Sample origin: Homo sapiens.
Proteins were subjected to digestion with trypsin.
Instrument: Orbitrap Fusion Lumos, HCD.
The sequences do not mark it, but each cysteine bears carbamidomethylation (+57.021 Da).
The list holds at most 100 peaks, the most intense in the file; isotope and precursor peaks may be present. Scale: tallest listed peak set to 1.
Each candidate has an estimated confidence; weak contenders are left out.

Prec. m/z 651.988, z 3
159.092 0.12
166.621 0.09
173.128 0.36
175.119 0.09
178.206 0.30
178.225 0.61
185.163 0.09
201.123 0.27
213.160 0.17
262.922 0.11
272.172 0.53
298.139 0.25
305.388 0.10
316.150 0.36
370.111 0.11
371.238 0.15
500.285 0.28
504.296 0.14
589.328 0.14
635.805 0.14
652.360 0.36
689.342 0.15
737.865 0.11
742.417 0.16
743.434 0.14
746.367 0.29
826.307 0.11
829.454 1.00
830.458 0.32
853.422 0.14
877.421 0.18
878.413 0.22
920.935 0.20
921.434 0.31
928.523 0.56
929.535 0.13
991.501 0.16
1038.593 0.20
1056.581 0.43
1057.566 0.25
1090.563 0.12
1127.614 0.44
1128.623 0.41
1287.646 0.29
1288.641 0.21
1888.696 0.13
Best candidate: LSDFGFCAQVSK[GG]EVPR, 0.99
Modified residues: a diglycine remnant of ubiquitin on K12
Molecular formula: C85H132N24O27S
Intensity explained: 63%
Bonds covered: 14 of 15
Source protein: Serine/threonine-protein kinase PAK 4 (PAK4, O96013)
Location: 456-471
Taxon: Homo sapiens
Measured neutral mass: 1952.942 Da
Stretches of unproven order: G5-F6
Ion assignments:
* 175.119 = y1
* 272.172 = y2
* 371.238 = y3
* 500.285 = y4
* 742.417 = y5
* 829.454 = y6
* 928.523 = y7
* 1056.581 = y8
* 1127.614 = y9
* 1287.646 = y10
* 746.367 = y12^2
* 877.421 = y14^2
* 920.935 = y15^2
* 201.123 = b2
* 316.150 = b3
* 737.865 = y12-NH3^2
* 298.139 = b3-H2O
* 173.128 = a2
* 830.458 = y6 M+1
* 921.434 = y15^2 M+1
* 1128.623 = y9 M+1
* 1288.641 = y10 M+1